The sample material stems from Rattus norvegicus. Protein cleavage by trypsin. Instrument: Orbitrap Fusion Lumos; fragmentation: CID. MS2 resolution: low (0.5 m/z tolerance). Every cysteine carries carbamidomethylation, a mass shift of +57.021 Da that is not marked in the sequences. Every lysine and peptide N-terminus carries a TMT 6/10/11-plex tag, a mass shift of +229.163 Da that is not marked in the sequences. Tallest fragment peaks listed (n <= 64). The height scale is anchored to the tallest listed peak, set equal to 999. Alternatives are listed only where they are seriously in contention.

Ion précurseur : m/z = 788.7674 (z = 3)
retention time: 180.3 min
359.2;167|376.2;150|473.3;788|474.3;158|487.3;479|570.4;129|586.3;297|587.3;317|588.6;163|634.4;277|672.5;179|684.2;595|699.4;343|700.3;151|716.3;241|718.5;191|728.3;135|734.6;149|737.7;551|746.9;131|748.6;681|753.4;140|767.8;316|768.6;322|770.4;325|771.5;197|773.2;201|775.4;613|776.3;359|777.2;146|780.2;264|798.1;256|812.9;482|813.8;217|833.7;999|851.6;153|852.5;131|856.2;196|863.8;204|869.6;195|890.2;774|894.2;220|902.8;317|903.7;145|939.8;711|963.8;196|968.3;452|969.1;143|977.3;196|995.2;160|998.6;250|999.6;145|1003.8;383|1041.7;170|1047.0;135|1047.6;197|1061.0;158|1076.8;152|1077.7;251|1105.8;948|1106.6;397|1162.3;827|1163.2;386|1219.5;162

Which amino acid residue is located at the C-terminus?
R = arginine.

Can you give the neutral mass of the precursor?
The value is 2363.280 Da, the product of (m/z − 1.00728) and 3.

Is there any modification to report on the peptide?
No, nothing to report.

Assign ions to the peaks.
y3 at 359.2; y5 at 487.3; b8(2+) at 570.4; y6 at 586.3; b9(2+) at 634.4; b10(2+) at 684.2; y7 at 699.4; y7 isotope at 700.3; b11(2+) at 748.6; y8-17 at 753.4; y8 at 770.4; y8 isotope at 771.5; b12(2+) at 798.1; b13(2+) at 833.7; y9 at 869.6; b14(2+) at 890.2; b15(2+) at 939.8; b16(2+) at 968.3; y10 at 998.6; y10 isotope at 999.6; b17(2+) at 1003.8; b18(2+) at 1047.0

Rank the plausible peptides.
LLHTADVCQVEVALVGASPR - near certain, 99%

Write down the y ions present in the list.
y3, y5, y6, y7, y8, y9 and y10.

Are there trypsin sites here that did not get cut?
Missed sites: 0.

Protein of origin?
Glycosylated lysosomal membrane protein (Glmp, Q68FV6), residues 207 to 226.

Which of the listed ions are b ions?
b8, b9, b10, b11, b12, b13, b14, b15, b16, b17 and b18.